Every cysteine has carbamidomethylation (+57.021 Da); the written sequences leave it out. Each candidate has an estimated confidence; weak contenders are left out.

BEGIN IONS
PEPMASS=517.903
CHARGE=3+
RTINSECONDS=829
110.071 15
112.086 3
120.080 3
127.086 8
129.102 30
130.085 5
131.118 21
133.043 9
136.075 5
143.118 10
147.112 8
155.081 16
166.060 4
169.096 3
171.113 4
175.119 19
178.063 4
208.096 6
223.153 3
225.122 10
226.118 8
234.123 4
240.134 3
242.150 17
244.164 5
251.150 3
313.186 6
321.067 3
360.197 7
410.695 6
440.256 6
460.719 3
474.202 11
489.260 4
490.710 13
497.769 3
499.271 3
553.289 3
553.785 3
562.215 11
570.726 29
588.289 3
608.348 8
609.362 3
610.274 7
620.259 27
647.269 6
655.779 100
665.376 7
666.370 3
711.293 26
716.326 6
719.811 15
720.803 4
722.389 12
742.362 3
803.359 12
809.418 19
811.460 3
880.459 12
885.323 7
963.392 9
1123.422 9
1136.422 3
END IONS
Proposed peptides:
  LQAVCCSGCRGQR | 99%
Theoretical neutral mass: 1550.6864 Da
Bonds covered: 8 of 12
Observed mass: 1550.687 Da
Interpreted peaks:
* 175.12 = y1
* 360.20 = y3
* 410.70 = y7^2
* 490.71 = y8^2
* 570.73 = y9^2
* 620.26 = y10^2
* 655.78 = y11^2
* 719.81 = y12^2
* 242.15 = b2
* 313.19 = b3
* 499.27 = y4-NH3
* 716.33 = y6-NH3
* 803.36 = y7-NH3
* 963.39 = y8-NH3
* 1123.42 = y9-NH3
* 562.22 = y9-NH3^2
* 647.27 = y11-NH3^2
* 711.29 = y12-NH3^2
* 225.12 = b2-NH3
* 143.12 = internal AV-CO
* 171.11 = internal AV
* 321.07 = internal CC
* 112.09 = imm R-NH3
* 133.04 = imm C(cam)

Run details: Sample conditions: run type: standard. Fragmentation: HCD. Sample: chemically synthesised peptides.